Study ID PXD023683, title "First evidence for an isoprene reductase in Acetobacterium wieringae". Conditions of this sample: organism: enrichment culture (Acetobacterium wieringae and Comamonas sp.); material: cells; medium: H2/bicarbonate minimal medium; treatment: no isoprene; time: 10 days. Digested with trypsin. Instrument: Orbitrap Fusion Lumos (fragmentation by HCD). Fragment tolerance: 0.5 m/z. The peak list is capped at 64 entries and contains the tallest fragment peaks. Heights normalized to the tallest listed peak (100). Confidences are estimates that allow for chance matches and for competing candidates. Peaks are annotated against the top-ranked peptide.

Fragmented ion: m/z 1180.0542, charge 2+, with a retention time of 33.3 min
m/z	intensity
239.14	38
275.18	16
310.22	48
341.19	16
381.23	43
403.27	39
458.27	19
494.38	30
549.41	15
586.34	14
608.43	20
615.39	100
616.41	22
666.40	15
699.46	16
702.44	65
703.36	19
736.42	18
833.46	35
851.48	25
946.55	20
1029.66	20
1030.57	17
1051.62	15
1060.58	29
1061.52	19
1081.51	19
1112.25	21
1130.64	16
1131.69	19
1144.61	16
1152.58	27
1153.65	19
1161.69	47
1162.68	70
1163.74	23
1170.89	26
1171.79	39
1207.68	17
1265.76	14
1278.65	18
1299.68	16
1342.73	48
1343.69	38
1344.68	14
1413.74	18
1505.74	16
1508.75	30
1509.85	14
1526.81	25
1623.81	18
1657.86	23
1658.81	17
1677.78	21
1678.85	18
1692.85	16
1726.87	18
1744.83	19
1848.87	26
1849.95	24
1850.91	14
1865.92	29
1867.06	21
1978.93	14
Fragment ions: b2 = 239.14; y3 = 275.18; b3 = 310.22; b4 = 381.23; y5 = 403.27; b5 = 494.38; b6 = 608.43; y7 = 615.39; y7 isotope = 616.41; y8 = 702.44; y8 isotope = 703.36; b7 = 736.42; y9 = 833.46; b8 = 851.48; y10 = 946.55; y11 = 1060.58; y11 isotope = 1061.52; b10 = 1081.51; b11 = 1152.58; b11 isotope = 1153.65; y12 = 1207.68; y13 = 1278.65; b12 = 1299.68; b13 = 1413.74; y15 = 1508.75; y15 isotope = 1509.85; b14 = 1526.81; y16 = 1623.81; b15 = 1657.86; b15 isotope = 1658.81; b16-H2O = 1726.87; b16 = 1744.83; y18-NH3 = 1848.87; y18-NH3 isotope = 1849.95; y18 = 1865.92; y18 isotope = 1867.06; y19 = 1978.93
Peptide: THAALNQDTEAFNLMSPDGAAGK (firm, 99%)
PTMs: none
Monoisotopic mass: 2358.0910 Da
Precursor error: +1.2 ppm
Matched intensity: 61%
Backbone bonds with an ion: 16 of 22
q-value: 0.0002